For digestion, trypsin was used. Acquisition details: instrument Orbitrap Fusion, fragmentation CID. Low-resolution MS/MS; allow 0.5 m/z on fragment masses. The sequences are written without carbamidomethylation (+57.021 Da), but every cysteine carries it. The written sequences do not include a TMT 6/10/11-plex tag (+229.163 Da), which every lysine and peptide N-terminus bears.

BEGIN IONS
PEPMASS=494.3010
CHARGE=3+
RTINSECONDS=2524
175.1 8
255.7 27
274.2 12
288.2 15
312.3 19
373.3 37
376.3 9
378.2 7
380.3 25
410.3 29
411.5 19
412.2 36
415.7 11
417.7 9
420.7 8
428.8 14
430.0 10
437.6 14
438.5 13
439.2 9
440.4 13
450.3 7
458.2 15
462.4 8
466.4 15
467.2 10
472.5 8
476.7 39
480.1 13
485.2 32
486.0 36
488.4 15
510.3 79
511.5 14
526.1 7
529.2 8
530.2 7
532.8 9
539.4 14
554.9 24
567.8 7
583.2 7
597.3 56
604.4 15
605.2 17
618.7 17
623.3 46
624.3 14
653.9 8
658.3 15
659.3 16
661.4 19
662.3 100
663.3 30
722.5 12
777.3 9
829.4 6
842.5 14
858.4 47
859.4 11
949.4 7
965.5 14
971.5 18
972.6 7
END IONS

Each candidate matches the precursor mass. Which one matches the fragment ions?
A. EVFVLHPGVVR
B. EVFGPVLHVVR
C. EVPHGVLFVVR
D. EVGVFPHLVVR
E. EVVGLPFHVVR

Candidate B.

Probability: 99%
Labelled peaks: 175.1 y1+, 255.7 y4++, 274.2 y2+, 312.3 y5++, 373.3 y3+, 380.3 b5++, 410.3 y7++, 420.7 b6-H2O++, 439.2 y8++, 458.2 b2+, 486.0 b7++, 488.4 p-H2O+++, 510.3 y4+, 511.5 y4+ M+1, 554.9 b8++, 604.4 b9++, 605.2 b3+, 623.3 y5+, 624.3 y5+ M+1, 653.9 b10++, 662.3 b4+, 663.3 b4+ M+1, 722.5 y6+, 858.4 b6+, 859.4 b6+ M+1, 971.5 b7+, 972.6 b7+ M+1